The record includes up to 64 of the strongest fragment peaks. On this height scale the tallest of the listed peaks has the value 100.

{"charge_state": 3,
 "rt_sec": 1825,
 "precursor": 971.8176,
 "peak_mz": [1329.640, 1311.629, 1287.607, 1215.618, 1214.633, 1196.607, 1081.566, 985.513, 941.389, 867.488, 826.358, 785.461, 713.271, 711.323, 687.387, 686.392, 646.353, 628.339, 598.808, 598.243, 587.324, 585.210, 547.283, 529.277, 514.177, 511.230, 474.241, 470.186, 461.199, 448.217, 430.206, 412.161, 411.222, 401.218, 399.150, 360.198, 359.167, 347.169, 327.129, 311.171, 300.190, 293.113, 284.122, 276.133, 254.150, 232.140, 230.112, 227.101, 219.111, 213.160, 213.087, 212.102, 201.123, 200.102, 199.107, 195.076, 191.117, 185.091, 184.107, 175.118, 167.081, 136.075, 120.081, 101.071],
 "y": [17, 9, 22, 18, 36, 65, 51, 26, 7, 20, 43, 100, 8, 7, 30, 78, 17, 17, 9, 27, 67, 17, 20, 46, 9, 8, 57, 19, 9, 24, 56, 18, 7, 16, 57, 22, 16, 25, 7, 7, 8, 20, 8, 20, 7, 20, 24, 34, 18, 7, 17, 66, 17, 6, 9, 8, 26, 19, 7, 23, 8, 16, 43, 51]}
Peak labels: y1 = 175.118; y2 = 232.140; y3 = 360.198; y4 = 474.241; y5 = 587.324; y6 = 686.392; y7 = 785.461; y10 = 1214.633; y11 = 1329.640; b2 = 219.111; b3 = 347.169; b4 = 448.217; b5 = 547.283; b6 = 646.353; y11-H2O = 1311.629; b4-H2O = 430.206; b5-H2O = 529.277; b6-H2O = 628.339; a2 = 191.117; int. PN-CO = 184.107; int. DP-CO = 185.091; int. PE-CO = 199.107; int. AQ = 200.102; int. TV = 201.123; int. PN = 212.102; int. DP = 213.087; int. VL = 213.160; int. PE = 227.101; int. QT = 230.112; int. FQ = 276.133; int. PEG = 284.122; int. TVV = 300.190; int. DPN = 327.129; int. DPEG = 399.150; int. PEGDA = 470.186; int. PEGDAQ = 598.243; immonium Q = 101.071; immonium F = 120.081
Peptide matches:
#1 AFQTVVLDPEGDAQIDPNW[+31.9898]VVLNQGR 0.85
Molecular formula: C128H197N35O43 | Intensity explained: 70% | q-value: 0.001 | Source protein: Cartilage oligomeric matrix protein (COMP, P49747) | Location: 533-558 | Taxon: Homo sapiens | Order not shown by the fragments: A1-F2, L7-I15, P17-W19

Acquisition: Species: Homo sapiens. The sample: material: normal palmar fascia explant tissue; clinical group: normal (carpal tunnel surgery control). The sample was digested using trypsin. Acquisition was done on Q Exactive.